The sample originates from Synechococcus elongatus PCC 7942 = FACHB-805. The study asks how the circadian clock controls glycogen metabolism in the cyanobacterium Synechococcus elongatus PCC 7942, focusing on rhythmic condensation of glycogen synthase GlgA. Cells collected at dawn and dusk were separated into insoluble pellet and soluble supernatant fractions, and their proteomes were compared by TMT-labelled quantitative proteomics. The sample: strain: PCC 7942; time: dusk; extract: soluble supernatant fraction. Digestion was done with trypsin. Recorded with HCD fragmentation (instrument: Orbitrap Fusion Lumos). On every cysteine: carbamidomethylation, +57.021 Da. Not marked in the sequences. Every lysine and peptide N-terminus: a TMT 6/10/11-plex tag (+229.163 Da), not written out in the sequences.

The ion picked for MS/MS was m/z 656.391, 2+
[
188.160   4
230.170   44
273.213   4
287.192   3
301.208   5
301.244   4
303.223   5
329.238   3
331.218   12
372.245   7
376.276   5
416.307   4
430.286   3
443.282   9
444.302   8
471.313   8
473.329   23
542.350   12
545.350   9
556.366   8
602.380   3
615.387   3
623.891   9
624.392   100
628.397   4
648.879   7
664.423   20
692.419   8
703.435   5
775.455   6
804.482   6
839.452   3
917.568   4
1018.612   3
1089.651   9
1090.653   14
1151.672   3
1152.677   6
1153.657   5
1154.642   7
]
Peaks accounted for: y1 +K (376.28); y2 +P (473.33); b1 +T (331.22); b2 +I (444.30); b3 +T (545.35); b4 +F (692.42); b5 +M[Oxidation] (839.45); y3-CH4SO (556.37); y4-CH4SO (703.44); y5-CH4SO (804.48); y6-CH4SO (917.57); b5-CH4SO (775.46); a1 (303.22); a2 (416.31); a4 (664.42); p-CH4SO^2 (624.39); whole tag (230.17)
Best candidate: TITFM[Oxidation]PK
Estimated confidence: confident, 99%
Measured neutral mass: 1310.767 Da | Residues the ladder does not order: none